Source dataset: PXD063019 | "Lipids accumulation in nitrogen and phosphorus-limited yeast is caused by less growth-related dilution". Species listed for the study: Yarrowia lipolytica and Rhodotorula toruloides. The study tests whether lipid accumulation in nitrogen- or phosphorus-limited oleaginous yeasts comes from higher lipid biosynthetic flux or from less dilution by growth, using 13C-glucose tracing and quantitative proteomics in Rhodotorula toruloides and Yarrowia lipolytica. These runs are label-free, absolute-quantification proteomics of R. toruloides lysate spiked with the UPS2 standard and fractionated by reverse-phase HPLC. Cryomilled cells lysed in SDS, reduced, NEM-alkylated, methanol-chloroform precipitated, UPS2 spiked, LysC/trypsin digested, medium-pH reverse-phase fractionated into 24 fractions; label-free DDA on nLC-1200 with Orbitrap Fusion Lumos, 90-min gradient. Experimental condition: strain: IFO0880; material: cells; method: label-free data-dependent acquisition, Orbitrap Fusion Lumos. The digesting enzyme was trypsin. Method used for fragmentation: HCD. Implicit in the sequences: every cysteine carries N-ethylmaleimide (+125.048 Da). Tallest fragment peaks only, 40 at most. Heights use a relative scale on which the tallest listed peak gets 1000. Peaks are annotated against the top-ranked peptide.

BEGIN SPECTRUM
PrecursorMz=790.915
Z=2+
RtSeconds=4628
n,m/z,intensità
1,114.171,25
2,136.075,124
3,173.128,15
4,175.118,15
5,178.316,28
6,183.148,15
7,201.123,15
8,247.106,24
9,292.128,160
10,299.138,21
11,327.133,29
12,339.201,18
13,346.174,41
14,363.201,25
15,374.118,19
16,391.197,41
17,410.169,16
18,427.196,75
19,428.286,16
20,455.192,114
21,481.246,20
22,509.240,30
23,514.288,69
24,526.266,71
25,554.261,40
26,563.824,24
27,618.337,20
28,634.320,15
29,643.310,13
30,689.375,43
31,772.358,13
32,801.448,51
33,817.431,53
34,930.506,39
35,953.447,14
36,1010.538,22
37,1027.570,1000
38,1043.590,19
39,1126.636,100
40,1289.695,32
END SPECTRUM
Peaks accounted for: immonium Y 136.075; y1 175.118; b3 292.128; internal YY-CO 299.138; internal YY 327.133; internal PLQ 339.201; a4 427.196; b4 455.192; y9++ 514.288; a5 526.266; b5 554.261; y10++ 563.824; y5 618.337; y6 689.375; y7 817.431; y8 930.506; y9-NH3 1010.538; y9 1027.570; y10 1126.636; y11 1289.695
Candidate sequences:
  GAYYVPLQAAMQLR	99%
PTMs: none | Chemical formula: C72H113N19O19S | Calculated monoisotopic mass: 1579.8181 Da | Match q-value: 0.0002 | Order taken from the database: G1-Y3, A10-L13